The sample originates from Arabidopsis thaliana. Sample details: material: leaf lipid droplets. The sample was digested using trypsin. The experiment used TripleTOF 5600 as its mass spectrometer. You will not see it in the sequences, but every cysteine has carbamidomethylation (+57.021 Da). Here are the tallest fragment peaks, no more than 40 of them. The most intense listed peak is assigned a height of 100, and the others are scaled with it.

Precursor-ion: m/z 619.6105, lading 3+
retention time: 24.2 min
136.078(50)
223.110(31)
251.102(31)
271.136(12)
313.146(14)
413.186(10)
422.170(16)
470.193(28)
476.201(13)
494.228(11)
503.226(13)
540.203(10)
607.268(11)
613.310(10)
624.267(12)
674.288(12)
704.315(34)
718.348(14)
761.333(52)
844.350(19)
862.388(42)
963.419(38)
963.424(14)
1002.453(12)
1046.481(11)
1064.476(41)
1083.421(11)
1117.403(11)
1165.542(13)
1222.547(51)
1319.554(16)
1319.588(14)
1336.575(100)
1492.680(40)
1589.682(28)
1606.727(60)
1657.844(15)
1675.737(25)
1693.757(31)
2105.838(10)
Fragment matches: y4 (470.193), y5 +H (607.268), y6 +P (704.315), y7 +G (761.333), y8 +T (862.388), y9 +T (963.424), y10 +T (1064.476), y11 +T (1165.542), y12 +G (1222.547), y13 +N (1336.575), y15 +GV (1492.680), y16 +N (1606.727), y17 +S (1693.757), b2 +YS (251.102), b4 +NG (422.170), y10-H2O (1046.481), y13-NH3 (1319.554), y16-NH3 (1589.682), y17-H2O (1675.737), b5-H2O (503.226), b7-H2O (674.288), a2 (223.110), Imm-Y (136.078)
Candidates, best first:
1) YSNGVNGTTTTGPHHQDA	99%
Formula: C76H113N25O30
Monoisotopic mass: 1855.8085 Da
Precursor mass error: +0.6 ppm
Intensity explained: 76%
Observed mass: 1855.810 Da
Order not shown by the fragments: H15-A18